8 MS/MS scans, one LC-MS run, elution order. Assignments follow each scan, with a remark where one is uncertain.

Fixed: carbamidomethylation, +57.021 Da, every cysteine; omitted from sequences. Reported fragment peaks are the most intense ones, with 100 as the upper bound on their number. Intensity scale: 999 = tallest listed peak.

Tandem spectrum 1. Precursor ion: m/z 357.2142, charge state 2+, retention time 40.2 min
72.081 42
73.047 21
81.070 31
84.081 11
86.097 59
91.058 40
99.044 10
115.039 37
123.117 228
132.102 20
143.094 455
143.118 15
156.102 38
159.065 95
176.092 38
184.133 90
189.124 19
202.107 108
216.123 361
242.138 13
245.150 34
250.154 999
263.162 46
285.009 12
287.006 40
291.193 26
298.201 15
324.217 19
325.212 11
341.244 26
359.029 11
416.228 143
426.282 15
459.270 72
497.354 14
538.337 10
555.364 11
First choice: not identified

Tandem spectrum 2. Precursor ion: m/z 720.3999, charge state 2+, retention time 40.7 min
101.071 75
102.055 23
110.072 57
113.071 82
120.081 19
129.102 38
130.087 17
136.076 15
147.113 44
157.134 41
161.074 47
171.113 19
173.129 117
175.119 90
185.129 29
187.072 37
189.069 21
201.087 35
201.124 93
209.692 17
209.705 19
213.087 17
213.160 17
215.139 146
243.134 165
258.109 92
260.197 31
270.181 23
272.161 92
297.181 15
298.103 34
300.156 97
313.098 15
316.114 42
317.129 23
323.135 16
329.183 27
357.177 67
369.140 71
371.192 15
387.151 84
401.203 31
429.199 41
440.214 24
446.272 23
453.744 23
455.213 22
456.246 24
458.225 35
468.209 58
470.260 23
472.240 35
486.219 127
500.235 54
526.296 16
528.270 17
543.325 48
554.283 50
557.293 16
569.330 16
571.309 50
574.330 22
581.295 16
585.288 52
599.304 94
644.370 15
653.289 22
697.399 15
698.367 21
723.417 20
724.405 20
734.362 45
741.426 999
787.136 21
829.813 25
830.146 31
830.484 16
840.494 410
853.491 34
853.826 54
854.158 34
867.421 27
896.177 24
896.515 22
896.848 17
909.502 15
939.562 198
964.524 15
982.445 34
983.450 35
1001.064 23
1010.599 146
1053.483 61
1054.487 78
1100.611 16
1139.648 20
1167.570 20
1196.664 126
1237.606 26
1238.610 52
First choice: not identified
Seems to contain ions of: TVAIADTIYAEDR, charge 2, m/z 719.37; its peaks: y1 175.12, b2 201.12, b3 272.16, b6 571.31, y5 653.29, y7 867.42, y8 982.45, y9 1053.48, y11 1237.61

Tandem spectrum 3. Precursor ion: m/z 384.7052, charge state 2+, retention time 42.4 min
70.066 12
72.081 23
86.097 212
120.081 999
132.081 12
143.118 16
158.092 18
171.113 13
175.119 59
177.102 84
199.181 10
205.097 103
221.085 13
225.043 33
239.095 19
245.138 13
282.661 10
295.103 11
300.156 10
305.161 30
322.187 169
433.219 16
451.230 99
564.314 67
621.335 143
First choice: not identified

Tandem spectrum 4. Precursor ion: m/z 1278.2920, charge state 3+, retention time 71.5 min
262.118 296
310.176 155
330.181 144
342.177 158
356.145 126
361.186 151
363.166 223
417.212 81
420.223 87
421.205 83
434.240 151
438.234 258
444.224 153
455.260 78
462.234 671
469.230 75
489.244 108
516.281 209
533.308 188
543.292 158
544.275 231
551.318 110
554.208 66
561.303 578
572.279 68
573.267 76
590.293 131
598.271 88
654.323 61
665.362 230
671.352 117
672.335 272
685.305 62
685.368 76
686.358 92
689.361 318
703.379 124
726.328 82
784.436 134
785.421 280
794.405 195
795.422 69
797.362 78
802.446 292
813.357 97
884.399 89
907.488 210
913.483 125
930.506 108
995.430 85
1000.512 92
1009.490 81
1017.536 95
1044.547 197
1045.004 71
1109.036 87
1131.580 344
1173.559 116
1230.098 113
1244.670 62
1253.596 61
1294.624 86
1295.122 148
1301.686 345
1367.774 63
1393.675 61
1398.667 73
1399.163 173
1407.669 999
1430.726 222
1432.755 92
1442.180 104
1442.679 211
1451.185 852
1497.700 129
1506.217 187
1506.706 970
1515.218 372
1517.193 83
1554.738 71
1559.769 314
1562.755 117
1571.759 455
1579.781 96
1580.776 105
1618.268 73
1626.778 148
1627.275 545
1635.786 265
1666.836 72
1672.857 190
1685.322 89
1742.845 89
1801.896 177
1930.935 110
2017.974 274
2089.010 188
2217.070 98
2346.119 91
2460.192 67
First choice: no reliable match

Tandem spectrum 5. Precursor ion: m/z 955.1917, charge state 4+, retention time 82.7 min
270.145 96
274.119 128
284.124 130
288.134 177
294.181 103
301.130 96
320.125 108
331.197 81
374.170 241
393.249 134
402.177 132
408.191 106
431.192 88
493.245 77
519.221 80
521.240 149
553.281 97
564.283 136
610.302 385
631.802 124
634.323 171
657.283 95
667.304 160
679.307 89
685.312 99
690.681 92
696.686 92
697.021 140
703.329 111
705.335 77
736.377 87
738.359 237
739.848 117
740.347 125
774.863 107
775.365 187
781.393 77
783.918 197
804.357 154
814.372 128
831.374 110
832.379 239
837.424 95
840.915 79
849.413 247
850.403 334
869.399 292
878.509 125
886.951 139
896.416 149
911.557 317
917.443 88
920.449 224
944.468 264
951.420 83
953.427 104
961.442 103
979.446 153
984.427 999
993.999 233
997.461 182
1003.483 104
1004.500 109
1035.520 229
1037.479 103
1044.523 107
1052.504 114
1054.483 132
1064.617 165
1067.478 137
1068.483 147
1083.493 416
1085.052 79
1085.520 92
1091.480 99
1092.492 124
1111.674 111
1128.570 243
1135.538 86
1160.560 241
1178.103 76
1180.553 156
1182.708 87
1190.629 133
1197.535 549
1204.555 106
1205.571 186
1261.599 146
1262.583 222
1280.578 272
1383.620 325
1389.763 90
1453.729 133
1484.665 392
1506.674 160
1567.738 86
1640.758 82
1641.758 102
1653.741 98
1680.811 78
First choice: unidentified

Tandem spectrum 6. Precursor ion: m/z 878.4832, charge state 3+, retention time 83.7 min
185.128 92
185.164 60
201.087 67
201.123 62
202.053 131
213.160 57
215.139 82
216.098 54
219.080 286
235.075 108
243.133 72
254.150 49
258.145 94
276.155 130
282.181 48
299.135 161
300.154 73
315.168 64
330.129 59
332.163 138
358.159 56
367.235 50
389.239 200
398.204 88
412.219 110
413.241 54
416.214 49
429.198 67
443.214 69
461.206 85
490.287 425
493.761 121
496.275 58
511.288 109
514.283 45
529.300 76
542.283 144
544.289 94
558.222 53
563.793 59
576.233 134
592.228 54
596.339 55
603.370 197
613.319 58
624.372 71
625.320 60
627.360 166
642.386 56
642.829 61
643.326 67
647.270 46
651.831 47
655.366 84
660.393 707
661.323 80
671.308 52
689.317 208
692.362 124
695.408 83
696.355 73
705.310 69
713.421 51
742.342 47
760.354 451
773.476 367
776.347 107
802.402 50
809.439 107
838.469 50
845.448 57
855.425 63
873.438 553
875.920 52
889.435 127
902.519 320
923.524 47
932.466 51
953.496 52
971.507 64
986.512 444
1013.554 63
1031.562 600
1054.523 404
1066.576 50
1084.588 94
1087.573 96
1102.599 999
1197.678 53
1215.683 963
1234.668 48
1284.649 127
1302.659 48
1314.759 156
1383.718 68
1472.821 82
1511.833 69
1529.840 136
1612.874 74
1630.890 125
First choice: not identified

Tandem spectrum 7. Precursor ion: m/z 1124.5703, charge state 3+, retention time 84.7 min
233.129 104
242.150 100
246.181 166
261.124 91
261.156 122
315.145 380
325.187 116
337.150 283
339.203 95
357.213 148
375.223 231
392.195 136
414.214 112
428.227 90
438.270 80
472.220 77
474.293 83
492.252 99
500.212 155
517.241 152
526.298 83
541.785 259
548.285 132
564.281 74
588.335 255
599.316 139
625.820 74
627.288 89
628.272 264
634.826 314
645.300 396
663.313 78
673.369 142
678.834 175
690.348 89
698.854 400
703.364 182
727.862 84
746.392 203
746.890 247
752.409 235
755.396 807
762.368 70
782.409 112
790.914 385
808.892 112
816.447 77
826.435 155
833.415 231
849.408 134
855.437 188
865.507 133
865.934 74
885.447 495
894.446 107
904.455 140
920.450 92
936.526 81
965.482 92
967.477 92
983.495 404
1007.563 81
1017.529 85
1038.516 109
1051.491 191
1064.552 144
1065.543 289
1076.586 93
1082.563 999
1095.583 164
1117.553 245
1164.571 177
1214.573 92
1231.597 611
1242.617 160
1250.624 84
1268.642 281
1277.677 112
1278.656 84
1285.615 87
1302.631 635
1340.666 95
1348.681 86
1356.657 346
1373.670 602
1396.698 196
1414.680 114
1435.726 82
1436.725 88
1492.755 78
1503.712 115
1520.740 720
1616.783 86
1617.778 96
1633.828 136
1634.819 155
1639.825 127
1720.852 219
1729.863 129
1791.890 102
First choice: (pyro)-QPQYQPLQVWQLAASLFAANNGFLDNVEVK
Estimated probability: 0.90
Also possible: none
Assignments:
y2 +VK	246.18
y3 +E	375.22
y4 +V	474.29
y5 +N	588.34
y6 +D	703.36
y7 +L	816.45
b3 +(pyro)-QPQ	337.15
b4 +Y	500.21
b5 +Q	628.27
b9	1065.54
b12 +WQL	1492.76
b14 +AA	1634.82
y3-H2O	357.21
y10-NH3	1117.55
y11-NH3	1231.60
y12-NH3	1302.63
y13-NH3	1373.67
y14-NH3	1520.74
y15-NH3	1633.83
y16-NH3	1720.85
y17-NH3	1791.89
a4	472.22
internal-QPL	339.20
internal-QVW	414.21
internal-WQL	428.23
internal-PLQV	438.27
internal-PQYQ	517.24
internal-PLQVWQ	752.41

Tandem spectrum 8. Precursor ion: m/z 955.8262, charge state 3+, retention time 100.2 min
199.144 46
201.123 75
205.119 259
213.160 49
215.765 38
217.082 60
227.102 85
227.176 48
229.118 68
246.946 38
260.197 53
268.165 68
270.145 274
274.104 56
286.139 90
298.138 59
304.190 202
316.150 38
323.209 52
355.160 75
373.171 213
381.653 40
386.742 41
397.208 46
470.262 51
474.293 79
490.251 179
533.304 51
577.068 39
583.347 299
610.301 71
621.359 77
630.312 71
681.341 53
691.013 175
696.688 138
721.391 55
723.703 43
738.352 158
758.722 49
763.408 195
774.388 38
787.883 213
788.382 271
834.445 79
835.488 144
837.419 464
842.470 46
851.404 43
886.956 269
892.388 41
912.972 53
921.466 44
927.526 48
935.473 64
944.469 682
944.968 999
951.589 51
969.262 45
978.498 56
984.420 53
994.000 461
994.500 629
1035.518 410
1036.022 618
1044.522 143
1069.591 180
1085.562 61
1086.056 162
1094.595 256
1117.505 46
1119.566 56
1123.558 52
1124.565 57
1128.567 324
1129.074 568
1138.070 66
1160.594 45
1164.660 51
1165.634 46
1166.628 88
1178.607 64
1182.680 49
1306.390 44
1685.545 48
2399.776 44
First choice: none found

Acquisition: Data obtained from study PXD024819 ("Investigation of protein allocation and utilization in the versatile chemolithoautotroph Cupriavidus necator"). Species sampled: Cupriavidus necator H16. Experimental condition: strain: H16 (DSM 428); genome: GCA_000009285.2; material: whole cells; setting: chemostat steady state; medium: minimal medium, ammonium limitation (fructose carbon source); dilution rate: 0.20 per hour. The enzyme used for digestion was trypsin. MS instrument: Q Exactive HF | fragmentation: HCD.